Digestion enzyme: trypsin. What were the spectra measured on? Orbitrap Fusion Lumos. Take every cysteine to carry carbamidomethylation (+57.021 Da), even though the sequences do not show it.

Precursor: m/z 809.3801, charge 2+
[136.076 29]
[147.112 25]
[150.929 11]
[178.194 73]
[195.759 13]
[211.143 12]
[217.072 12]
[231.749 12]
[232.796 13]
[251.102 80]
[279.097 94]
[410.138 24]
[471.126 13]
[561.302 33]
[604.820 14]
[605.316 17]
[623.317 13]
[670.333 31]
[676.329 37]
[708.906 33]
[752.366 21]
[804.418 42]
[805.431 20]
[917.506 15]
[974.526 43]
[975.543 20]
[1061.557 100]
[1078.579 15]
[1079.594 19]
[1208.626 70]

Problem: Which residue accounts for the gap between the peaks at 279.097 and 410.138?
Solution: The observed gap, 131.041, agrees with the residue mass of methionine (M), 131.040.

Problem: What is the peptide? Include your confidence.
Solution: DYMFSGLKDETVGR (0.99)

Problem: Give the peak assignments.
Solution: imm(Y) (136.076); a2+ (251.102); b2+ (279.097); b3+ (410.138); y5+ (561.302); y11++ (604.820); y11++ 13C (605.316); y12++ (670.333); y6+ (676.329); y7+ (804.418); y8+ (917.506); y9+ (974.526); y10+ (1061.557); y11+ (1208.626)

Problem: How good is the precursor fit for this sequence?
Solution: Calc. m/z 809.3825, error -3.0 ppm.

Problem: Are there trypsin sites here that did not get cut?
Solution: 1 altogether: after K8.